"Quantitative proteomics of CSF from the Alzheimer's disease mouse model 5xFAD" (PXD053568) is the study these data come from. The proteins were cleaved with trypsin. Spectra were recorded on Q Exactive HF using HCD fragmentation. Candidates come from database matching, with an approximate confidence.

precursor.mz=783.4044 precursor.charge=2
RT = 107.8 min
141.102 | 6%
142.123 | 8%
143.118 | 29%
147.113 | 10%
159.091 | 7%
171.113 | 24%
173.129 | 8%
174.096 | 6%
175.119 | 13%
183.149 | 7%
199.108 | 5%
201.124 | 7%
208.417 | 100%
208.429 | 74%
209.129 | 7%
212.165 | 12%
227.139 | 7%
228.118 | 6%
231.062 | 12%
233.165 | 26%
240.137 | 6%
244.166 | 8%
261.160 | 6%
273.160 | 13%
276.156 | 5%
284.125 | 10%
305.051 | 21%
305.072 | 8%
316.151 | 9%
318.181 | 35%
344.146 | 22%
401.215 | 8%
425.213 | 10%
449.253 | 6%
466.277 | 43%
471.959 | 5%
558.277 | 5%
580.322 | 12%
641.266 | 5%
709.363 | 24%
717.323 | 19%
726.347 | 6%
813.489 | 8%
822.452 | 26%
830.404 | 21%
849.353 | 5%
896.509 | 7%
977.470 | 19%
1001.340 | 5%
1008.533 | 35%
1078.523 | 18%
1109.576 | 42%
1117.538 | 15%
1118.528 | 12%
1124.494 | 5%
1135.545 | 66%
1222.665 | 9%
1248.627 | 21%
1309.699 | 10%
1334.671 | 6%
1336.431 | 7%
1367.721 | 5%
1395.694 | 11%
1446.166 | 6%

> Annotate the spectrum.
- y1, 175.12
- y4, 466.28
- y5, 580.32
- y6, 709.36
- y7, 822.45
- y8, 1008.53
- y9, 1109.58
- y10, 1222.67
- b2, 231.06
- b3, 344.15
- b5, 558.28
- y4-NH3, 449.25
- b6-H2O, 726.35
- a3, 316.15
- imm. W, 159.09

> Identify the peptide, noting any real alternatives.
N[Deamidated]DLLTWIENPPPR (98%)

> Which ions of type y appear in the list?
y1, y4, y5, y6, y7, y8, y9 and y10.

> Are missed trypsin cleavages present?
No missed sites.